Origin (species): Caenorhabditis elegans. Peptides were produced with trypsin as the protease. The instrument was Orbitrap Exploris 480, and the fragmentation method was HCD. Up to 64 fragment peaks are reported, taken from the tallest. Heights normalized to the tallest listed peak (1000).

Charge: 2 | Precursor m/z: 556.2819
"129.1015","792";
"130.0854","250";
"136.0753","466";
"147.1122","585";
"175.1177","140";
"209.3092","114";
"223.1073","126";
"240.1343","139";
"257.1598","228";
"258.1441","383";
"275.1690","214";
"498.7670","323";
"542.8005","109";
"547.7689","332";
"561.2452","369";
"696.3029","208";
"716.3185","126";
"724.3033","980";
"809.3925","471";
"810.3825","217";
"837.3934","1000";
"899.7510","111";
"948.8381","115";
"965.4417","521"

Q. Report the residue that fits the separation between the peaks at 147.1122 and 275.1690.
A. Gap: 128.0568 | Match: glutamine (Q) | Residue mass: 128.0586

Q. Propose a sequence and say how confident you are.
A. DRGTMYLQK
P(correct): 98%

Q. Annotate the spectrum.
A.
y1-H2O 129.1015
y1-NH3 130.0854
immonium Y 136.0753
y1 147.1122
y2-H2O 257.1598
y2-NH3 258.1441
y2 275.1690
y8(2+) 498.7670
precursor-NH3(2+) 547.7689
b5 561.2452
b6 724.3033
a7 809.3925
b7 837.3934
b8 965.4417

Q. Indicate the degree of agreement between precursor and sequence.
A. Theoretical m/z = 556.2819, thus error = +0.1 ppm.

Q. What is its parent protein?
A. peptidylprolyl isomerase (fkb-6, O45418), residues 259 to 267.